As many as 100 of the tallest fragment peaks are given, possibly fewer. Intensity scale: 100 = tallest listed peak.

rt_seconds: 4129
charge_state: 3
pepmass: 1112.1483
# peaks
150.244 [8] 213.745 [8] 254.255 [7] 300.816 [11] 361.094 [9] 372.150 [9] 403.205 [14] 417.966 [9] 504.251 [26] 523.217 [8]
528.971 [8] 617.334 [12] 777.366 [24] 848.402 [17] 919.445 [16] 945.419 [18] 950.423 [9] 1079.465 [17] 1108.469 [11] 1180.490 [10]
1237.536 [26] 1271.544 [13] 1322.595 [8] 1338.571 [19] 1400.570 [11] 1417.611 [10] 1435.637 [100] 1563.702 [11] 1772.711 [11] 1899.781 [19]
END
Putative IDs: {"(+57.02)-AADAHVDAHYYEQNEQPTGTC(+57.02)AAC(+57.02)ITGGNR": "35%", "AADAH(+57.02)VDAHYYEQNEQPTGTC(+57.02)AAC(+57.02)ITGGNR": "30%", "AADAHVDAH(+57.02)YYEQNEQPTGTC(+57.02)AAC(+57.02)ITGGNR": "5%"}
Same sequence; the site is what is uncertain.
Ion assignments, taking the likeliest candidate: 372.150 EQN internal | 403.205 y4 | 504.251 y5 | 523.217 b5 | 617.334 y6 | 777.366 y7 | 848.402 y8 | 919.445 y9 | 945.419 b9 | 1079.465 y10 | 1108.469 b10 | 1237.536 y12 | 1271.544 b11 | 1338.571 y13 | 1400.570 b12 | 1417.611 y14-18 | 1435.637 y14 | 1563.702 y15 | 1899.781 b16

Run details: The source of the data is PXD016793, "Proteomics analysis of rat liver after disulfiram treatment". The biological material was derived from Rattus norvegicus. Experimental condition: strain: Sprague-Dawley; material: liver; treatment: none (standard diet alone); dose: 0 mg/kg body weight; medium: standard diet; time: 12 weeks. The sample was digested using trypsin. Spectra were acquired by HCD fragmentation; the instrument was Q Exactive.